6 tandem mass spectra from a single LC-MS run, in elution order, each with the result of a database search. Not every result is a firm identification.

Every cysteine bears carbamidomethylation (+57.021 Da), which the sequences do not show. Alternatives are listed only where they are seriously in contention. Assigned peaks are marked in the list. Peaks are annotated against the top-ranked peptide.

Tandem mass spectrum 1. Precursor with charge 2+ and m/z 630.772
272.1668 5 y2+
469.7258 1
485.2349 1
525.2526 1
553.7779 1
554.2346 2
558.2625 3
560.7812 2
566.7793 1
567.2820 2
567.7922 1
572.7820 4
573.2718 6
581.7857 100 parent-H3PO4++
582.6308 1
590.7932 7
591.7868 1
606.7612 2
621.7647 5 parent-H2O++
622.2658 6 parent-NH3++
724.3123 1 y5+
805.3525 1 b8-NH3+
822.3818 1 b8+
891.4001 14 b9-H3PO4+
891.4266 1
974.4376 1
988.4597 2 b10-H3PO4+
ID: GPASSHRES(+79.97)PR
Certainty: 0.90

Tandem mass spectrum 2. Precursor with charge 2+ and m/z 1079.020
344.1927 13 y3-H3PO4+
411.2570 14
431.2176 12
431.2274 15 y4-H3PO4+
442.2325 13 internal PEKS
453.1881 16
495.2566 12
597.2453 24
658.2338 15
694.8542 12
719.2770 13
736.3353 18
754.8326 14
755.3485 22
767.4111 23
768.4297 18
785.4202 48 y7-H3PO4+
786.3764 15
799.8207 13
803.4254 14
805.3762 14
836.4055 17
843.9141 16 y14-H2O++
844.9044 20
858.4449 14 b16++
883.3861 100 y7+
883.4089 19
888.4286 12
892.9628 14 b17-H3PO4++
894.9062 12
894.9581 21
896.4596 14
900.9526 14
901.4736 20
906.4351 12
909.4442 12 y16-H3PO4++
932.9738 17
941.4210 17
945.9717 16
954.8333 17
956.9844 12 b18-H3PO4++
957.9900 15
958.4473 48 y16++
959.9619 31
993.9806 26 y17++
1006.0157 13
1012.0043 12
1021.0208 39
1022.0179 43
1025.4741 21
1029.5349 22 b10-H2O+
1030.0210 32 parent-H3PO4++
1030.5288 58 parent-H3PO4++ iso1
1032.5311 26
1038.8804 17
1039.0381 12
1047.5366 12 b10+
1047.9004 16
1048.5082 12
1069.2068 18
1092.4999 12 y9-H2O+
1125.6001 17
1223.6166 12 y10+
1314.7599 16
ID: GLAPNQESHLQVPEKSS(+79.97)QK
Certainty: 0.75
Could also be: GLAPNQESHLQVPEKS(+79.97)SQK, 0.20
These differ only in where the modification sits.

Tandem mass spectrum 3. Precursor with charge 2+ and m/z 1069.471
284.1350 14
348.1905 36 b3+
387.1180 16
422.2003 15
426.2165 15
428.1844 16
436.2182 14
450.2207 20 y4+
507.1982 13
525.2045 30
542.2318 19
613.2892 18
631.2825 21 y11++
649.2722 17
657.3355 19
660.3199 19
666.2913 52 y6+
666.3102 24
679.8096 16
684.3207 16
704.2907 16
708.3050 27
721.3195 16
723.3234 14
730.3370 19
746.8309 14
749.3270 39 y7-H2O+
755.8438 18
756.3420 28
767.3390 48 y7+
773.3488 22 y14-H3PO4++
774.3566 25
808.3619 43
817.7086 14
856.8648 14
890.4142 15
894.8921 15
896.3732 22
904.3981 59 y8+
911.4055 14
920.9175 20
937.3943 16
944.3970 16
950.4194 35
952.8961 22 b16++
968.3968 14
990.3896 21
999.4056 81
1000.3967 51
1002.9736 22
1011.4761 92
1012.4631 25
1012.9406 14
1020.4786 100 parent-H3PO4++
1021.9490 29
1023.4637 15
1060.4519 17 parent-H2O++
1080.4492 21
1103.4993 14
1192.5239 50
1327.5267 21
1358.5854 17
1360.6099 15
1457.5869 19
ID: SLFFSS(+79.97)KEDIHTSESESK
Certainty: 0.60
Could also be: SLFFS(+79.97)SKEDIHTSESESK, 0.35
These differ only in where the modification sits.

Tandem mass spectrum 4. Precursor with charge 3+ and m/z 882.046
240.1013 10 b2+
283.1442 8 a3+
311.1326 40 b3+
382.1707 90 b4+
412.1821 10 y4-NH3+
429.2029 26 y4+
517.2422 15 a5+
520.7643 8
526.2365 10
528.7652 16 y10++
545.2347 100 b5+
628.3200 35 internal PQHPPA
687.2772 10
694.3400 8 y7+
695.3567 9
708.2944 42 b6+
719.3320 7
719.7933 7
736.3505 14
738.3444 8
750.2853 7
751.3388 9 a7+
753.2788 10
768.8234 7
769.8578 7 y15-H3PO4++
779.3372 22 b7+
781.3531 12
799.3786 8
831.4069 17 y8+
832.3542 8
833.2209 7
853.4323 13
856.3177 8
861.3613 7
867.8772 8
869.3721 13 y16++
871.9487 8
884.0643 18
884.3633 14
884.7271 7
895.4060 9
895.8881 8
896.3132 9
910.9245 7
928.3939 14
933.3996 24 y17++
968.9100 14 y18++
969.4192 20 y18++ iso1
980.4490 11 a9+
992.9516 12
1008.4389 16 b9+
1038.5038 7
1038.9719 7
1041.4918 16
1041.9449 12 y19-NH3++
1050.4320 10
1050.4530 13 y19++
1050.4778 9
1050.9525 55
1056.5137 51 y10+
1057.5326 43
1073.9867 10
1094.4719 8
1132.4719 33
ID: (-17.03)-QQAAYYAQTS(+79.97)PQGMPQHPPAPQGQ
Certainty: 0.99

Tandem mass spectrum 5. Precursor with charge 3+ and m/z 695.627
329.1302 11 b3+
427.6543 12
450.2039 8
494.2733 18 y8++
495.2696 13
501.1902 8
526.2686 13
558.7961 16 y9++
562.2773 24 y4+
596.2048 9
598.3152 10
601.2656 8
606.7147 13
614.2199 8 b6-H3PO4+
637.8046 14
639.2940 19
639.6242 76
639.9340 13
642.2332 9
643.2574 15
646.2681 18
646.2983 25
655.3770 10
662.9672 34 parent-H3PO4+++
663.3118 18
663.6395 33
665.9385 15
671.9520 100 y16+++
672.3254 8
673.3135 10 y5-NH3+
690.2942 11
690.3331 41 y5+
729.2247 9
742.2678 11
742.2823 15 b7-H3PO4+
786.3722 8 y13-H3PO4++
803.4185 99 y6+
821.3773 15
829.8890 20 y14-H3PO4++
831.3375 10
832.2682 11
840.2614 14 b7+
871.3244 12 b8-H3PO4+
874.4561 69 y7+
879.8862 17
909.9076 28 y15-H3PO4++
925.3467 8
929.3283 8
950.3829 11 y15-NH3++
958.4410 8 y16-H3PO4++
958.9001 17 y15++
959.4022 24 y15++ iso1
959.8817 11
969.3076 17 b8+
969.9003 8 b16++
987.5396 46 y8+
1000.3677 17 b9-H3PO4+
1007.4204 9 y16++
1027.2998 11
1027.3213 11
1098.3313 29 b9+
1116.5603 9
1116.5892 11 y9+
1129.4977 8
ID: APCSES(+79.97)QEELALQHFMK
Certainty: 0.90
Could also be: APCS(+79.97)ESQEELALQHFMK, 0.05
These differ only in where the modification sits.

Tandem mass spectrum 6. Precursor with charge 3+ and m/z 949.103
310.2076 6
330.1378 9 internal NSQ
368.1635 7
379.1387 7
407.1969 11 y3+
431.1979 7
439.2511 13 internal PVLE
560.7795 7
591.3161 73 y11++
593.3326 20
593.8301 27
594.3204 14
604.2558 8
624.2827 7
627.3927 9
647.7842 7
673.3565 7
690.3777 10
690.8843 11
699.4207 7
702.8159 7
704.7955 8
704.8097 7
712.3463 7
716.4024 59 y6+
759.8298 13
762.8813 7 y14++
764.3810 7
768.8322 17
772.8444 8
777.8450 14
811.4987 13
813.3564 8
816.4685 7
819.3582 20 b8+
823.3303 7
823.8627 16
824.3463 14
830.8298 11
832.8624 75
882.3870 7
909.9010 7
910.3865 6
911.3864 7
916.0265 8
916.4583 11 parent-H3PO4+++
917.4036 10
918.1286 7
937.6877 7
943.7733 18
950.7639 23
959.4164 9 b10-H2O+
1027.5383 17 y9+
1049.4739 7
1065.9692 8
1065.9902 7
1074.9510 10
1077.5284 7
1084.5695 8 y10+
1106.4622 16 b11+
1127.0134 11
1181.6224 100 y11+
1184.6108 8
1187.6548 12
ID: VPT(+79.97)PSSVASAETNSQQPGPDVPVLEMK
Certainty: 0.35
Could also be: VPTPSS(+79.97)VASAETNSQQPGPDVPVLEMK, 0.25; VPTPS(+79.97)SVASAETNSQQPGPDVPVLEMK, 0.25
These differ only in where the modification sits.

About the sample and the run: Material from Homo sapiens was analysed. Protease: trypsin. Instrument used: autoflex.